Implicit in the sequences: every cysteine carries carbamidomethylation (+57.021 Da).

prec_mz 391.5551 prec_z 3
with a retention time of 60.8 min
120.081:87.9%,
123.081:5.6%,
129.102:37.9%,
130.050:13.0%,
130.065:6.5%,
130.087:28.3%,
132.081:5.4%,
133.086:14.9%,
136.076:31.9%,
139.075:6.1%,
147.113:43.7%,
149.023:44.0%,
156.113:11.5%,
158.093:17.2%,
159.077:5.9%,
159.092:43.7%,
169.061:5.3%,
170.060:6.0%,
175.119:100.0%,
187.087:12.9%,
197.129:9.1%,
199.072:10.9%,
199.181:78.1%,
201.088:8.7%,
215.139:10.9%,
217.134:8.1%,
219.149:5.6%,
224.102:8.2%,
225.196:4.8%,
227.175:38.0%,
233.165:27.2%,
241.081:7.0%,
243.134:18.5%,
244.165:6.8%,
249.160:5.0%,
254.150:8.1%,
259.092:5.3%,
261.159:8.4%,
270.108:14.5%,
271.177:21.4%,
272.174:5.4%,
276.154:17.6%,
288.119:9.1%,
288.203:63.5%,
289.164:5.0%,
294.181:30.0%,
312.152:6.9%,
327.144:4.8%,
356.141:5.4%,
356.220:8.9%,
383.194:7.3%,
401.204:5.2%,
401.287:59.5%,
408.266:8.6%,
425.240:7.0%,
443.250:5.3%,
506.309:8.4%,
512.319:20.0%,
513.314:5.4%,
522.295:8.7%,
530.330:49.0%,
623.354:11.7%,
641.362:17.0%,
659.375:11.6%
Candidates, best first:
* LIESAEELIR, 99%
Elemental formula: C51H89N13O18; Theoretical neutral mass: 1171.6449 Da; Share of listed intensity explained: 48%; Bonds covered: 8 of 9; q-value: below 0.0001
Peak assignments: 175.119 -> y1, 199.181 -> a2, 288.203 -> y2, 401.287 -> y3, 530.330 -> y4, 227.175 -> b2, 271.177 -> y2-NH3, 512.319 -> y4-H2O, 243.134 -> int IE, 158.093 -> y1-NH3, 641.362 -> y5-H2O, 270.108 -> int ESA-H2O, 659.375 -> y5, 215.139 -> int IE-CO, 288.119 -> int ESA, 356.220 -> b3, 201.088 -> int AE, 241.081 -> int EE-H2O, 425.240 -> b4-H2O, 159.077 -> int SA, 259.092 -> int EE, 443.250 -> b4, 401.204 -> int IESA

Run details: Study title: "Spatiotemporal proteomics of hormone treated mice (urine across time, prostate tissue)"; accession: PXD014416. Source species: Mus musculus. The protease used was trypsin. The spectra come from Q Exactive, and fragmentation was by HCD.